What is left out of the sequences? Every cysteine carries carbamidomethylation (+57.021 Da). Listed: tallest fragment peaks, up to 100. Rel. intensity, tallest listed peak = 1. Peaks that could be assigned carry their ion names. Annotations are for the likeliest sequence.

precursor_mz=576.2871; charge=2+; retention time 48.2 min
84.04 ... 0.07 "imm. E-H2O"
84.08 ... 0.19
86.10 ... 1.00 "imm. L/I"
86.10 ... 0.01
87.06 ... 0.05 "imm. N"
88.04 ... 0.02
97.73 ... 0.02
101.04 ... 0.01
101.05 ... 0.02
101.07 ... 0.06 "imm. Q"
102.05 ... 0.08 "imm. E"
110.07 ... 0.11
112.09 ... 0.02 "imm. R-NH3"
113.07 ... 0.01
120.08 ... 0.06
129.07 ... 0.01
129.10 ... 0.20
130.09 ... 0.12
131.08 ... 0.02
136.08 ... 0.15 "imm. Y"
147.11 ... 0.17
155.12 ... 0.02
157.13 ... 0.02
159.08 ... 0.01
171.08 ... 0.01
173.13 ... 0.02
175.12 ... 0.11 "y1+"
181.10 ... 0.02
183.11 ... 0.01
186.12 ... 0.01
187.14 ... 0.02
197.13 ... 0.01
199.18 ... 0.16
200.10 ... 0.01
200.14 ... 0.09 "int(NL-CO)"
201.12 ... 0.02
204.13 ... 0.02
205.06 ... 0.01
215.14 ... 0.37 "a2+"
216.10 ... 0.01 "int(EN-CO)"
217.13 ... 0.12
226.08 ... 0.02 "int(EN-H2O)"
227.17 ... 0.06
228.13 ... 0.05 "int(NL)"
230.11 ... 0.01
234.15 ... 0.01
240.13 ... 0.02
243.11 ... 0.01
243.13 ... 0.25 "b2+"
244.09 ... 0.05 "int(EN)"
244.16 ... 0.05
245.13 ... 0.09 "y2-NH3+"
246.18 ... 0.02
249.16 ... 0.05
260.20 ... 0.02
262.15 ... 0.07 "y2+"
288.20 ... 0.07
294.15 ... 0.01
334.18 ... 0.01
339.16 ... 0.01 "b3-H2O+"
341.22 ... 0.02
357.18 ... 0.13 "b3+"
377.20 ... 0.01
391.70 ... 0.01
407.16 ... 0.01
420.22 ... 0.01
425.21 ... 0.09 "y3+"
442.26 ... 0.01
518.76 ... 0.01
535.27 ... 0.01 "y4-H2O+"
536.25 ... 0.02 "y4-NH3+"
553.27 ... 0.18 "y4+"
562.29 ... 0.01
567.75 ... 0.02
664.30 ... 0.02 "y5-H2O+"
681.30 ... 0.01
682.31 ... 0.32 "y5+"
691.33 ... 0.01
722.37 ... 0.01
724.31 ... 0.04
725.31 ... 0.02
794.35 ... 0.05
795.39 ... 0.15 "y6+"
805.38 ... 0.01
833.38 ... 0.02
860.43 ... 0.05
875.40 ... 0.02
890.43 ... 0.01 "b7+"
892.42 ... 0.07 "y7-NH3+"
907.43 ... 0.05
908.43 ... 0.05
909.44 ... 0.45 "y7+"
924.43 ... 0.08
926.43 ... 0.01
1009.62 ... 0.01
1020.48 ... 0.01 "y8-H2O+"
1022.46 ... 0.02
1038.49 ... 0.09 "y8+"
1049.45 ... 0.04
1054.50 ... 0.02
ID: LENLEQYSR
Conf.: confident, 99%
Monoisotopic mass: 1150.5619 Da
Explained intensity: 62%
Organism: Mus musculus
Neutral mass: 1150.560 Da

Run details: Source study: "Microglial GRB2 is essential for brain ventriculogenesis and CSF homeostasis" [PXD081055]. Organism(s): Mus musculus. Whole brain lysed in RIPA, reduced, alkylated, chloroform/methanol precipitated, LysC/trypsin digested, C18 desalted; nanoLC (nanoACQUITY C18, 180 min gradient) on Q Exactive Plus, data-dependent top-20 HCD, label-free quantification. Experimental condition: material: whole brain; genotype: microglia-specific Grb2 knockout (Cx3cr1-Cre Grb2 fl/fl); health: hydrocephalus. Peptides were produced with trypsin as the protease. MS2 spectra: HCD, acquired on Q Exactive Plus.